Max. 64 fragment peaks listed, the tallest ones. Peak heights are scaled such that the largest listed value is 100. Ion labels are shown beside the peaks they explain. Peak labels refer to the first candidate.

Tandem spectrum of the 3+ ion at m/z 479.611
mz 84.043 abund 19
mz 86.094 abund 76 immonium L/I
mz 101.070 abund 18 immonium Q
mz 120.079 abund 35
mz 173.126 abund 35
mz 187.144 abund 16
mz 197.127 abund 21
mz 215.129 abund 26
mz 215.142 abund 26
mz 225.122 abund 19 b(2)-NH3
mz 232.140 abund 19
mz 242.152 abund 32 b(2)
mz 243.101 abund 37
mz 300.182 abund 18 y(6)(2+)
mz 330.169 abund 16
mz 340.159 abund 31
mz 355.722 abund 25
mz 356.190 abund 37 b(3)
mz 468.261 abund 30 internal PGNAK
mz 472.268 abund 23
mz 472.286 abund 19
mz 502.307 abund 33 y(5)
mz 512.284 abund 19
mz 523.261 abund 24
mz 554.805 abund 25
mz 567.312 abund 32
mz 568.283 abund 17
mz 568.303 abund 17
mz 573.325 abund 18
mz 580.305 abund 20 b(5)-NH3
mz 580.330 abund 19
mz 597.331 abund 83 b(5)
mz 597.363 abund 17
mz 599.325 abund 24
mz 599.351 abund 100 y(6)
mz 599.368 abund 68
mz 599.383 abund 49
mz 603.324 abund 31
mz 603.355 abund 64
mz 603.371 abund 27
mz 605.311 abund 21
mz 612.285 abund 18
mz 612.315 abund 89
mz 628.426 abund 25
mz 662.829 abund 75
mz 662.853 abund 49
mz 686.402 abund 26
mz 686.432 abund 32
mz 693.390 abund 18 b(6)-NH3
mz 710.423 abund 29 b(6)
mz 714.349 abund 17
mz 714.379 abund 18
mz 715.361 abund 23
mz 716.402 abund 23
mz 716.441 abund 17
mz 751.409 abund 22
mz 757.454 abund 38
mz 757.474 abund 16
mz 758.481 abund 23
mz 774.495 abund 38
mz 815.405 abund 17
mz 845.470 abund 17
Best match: LQNLQLQPGNAKL - high, 99%
Mods: none | Chemical formula: C63H109N19O19 | Monoisotopic mass: 1435.8147 Da | Explained intensity: 27% | Cleavages seen: 6 of 12 | From protein: Sterol carrier protein 2 (SCP2, P22307) | Protein positions: 535-547 | Order taken from the database: L1-Q2, L4-Q5, G9-L13

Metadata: Sampled organism(s): Homo sapiens. Sample conditions: strain: 414C2 induced pluripotent stem cell line; material: cells. Proteins were subjected to digestion with trypsin. Tandem mass spectra were obtained on TripleTOF 5600.